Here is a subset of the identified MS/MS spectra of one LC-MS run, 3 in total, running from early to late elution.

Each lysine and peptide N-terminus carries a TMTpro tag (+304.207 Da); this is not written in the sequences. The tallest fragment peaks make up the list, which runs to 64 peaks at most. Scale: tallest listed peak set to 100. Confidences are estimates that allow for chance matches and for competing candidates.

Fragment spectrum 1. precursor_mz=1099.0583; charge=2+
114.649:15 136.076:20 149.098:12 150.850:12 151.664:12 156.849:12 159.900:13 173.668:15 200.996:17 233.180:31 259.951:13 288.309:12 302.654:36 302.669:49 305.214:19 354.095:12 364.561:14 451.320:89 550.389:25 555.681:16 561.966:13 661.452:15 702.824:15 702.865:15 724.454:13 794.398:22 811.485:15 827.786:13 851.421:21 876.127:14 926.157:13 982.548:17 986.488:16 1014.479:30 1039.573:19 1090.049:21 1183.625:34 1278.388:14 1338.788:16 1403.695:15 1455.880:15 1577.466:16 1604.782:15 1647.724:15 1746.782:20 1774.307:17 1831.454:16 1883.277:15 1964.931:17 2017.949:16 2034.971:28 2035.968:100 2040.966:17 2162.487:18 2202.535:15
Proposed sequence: GGSSSGGGYGSGGGGSSSVK
Confidence: confident
Formula: C77[13C]14H147N23[15N]4O35; Error: +5.3 ppm; Share of listed intensity explained: 37%; Bond coverage: 10 of 19; From protein: Keratin, type II cytoskeletal 2 epidermal (KRT2, P35908)
Identified fragments:
136.076: immonium Y
305.214: tag ion
451.320: y1
550.389: y2
724.454: y4
794.398: b7
811.485: y5
851.421: b8
982.548: y8
986.488: a9
1014.479: b9
1039.573: y9
1090.049: p-18^2
1183.625: y11
1403.695: y13
1604.782: y16
1647.724: b18
1746.782: b19

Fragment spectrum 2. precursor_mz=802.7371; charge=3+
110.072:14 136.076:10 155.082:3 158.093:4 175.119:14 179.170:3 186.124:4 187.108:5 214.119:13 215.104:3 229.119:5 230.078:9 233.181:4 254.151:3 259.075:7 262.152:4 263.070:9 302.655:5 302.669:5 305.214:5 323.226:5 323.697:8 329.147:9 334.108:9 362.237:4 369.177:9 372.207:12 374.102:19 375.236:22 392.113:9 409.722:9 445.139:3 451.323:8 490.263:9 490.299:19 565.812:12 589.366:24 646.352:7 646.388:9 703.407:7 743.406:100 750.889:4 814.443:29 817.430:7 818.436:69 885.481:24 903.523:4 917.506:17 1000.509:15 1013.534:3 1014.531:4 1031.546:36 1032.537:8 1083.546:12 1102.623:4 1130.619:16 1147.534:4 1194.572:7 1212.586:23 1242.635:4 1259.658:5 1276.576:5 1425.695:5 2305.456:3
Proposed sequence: GQVGGDVNVEM[Oxidation]DAAPGVDLSR
Confidence: confident
Formula: C93[13C]7H165N27[15N]2O37S; Error: +3.2 ppm; Share of listed intensity explained: 83%; Bond coverage: 19 of 20
Identified fragments:
155.082: internal PG
158.093: y1-17
175.119: y1
186.124: internal VN-28
187.108: internal DV-28
214.119: internal VN
215.104: internal DV
229.119: internal VE
230.078: internal GGD
254.151: internal PGV
262.152: y2
263.070: internal M[Oxidation]D
305.214: tag ion
329.147: internal DVN
334.108: internal M[Oxidation]DA
362.237: b1
369.177: internal PGVD
372.207: y7^2
374.102: internal EM[Oxidation]D-18
375.236: y3
392.113: internal EM[Oxidation]D
490.263: y4
490.299: b2
589.366: b3
646.352: y6
646.388: b4
703.407: b5
743.406: y7
814.443: y8
818.436: b6
885.481: y9
917.506: b7
1000.509: y10
1013.534: b8-18
1014.531: b8-18 iso1
1031.546: b8
1083.546: y11-64
1102.623: a9
1130.619: b9
1147.534: y11
1212.586: y12-64
1242.635: b10-17
1259.658: b10
1276.576: y12
1425.695: y14-64

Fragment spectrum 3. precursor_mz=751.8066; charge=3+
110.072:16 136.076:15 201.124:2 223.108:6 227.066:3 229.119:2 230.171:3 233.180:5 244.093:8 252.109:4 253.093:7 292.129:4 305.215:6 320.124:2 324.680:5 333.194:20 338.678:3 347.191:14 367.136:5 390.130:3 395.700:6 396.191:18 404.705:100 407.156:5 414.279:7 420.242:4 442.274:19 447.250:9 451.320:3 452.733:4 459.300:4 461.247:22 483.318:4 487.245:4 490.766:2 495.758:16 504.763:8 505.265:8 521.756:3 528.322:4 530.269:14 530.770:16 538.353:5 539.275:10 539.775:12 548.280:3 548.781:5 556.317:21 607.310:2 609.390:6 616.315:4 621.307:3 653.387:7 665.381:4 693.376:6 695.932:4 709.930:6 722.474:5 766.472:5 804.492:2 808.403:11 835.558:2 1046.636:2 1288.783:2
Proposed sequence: DLKPENLLLASK
Confidence: probable
Formula: C84[13C]21H180N18[15N]6O28; Error: +2.4 ppm; Share of listed intensity explained: 11%; Bond coverage: 8 of 11
Identified fragments:
305.215: tag ion
420.242: b1
451.320: y1
483.318: b3^2
538.353: y2
609.390: y3
653.387: b6^2
709.930: b7^2
722.474: y4
766.472: b8^2
835.558: y5
1288.783: y9

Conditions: Species sampled: Mus musculus. The study used XRNAX RNA-protein interactome capture after UV crosslinking of mouse brain homogenates to profile RNA-bound proteins in dysmyelinated (shiverer) brain compared with wild type, alongside whole brain proteomics. Homogenization by cryo-pulverization or Dounce homogenization was also compared. Samples were TMT-multiplexed, so each run holds several conditions. Proteins were digested with trypsin. Acquisition: HCD on Q Exactive HF-X.